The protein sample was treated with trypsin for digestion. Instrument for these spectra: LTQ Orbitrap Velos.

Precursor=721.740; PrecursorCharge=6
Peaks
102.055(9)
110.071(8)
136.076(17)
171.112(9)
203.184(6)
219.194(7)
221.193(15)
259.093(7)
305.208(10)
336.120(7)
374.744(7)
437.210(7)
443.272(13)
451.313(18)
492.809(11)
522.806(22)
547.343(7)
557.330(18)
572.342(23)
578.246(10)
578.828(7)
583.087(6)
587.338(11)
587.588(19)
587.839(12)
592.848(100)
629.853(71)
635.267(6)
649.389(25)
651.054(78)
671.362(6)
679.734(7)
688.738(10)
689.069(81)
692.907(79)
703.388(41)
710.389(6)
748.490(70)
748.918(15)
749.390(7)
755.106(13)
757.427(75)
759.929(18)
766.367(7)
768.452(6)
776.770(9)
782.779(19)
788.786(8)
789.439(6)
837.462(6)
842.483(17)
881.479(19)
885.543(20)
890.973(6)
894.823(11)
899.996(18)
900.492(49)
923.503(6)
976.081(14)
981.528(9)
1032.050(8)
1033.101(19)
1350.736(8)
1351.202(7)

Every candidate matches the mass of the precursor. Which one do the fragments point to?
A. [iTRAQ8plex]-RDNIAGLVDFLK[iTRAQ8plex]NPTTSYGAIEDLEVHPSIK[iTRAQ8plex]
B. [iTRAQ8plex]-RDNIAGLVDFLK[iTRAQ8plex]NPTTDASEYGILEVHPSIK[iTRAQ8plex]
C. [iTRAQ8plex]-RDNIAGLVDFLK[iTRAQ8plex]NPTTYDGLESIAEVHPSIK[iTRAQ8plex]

C fits best. b and y ions matched: 20 for A, 20 for B and 28 for C.

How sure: almost certain
Fragment matches: 592.848 y8++, 689.069 b13+++, 692.907 y10++, 651.054 b12+++, 757.427 y11++, 629.853 b9++, 748.490 y4, 900.492 b19+++, 703.388 b10++, 649.389 y9++, 572.342 b8++, 522.806 b7++, 885.543 y5, 1033.101 b13++, 881.479 b18+++, 557.330 y7++, 451.313 y1, 759.929 b11++, 899.996 y14++, 842.483 y13++, 136.076 immonium Y, 748.918 y11-NH3++, 976.081 b12++, 443.272 y5++, 755.106 b15+++, 492.809 y6++, 578.246 internal-PTTYD, 102.055 immonium E, 981.528 y15++, 171.112 internal-GL, 1032.050 y16++, 110.071 immonium H, 788.786 b16+++, 437.210 internal-AEVH, 336.120 internal-YDG, 374.744 y4++, 635.267 internal-PTTYDG